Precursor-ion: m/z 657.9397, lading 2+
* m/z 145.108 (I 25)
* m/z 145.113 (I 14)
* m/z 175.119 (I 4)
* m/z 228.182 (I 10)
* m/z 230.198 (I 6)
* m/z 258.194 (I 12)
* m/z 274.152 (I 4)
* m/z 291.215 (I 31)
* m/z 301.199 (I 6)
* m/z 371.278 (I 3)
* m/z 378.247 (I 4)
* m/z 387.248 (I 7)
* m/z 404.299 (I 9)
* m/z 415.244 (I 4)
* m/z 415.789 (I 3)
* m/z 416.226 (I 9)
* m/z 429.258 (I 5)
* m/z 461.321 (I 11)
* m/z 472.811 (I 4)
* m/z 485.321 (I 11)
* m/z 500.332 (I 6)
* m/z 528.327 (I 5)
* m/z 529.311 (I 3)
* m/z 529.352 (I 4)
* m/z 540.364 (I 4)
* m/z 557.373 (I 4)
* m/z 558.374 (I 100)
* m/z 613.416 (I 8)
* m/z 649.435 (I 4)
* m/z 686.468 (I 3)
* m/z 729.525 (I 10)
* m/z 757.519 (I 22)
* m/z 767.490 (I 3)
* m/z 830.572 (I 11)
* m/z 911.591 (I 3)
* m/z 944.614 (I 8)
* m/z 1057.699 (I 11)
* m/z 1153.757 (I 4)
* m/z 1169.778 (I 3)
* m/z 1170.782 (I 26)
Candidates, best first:
- [iTRAQ4plex]-LLNK[iTRAQ4plex]PGLK[iTRAQ4plex] - 45%
- [iTRAQ4plex]-ILNK[iTRAQ4plex]PGLK[iTRAQ4plex] - 45%
Observed mass: 1313.865 Da
Peaks accounted for for the first candidate: y1 +K[iTRAQ4plex] = 291.215, y2 +L = 404.299, y3 +G = 461.321, y4 +P = 558.374, y5 +K[iTRAQ4plex] = 830.572, y5^2 = 415.789, y6 +N = 944.614, y6^2 = 472.811, y7 +L = 1057.699, y7^2 = 529.352, b1 +[iTRAQ4plex]-L = 258.194, b2 +L = 371.278, b3 +N = 485.321, b4 +K[iTRAQ4plex] = 757.519, b6 +PG = 911.591, y4-H2O = 540.364, a1 = 230.198, a4 = 729.525, prec-NH3^2 = 649.435, int NK[iTRAQ4plex] = 387.248, int LNK[iTRAQ4plex] = 500.332, whole tag = 145.108

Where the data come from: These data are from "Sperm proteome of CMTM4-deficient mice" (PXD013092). Sample species: Mus musculus. Enzymatic digestion was performed using trypsin. Acquired on Q Exactive.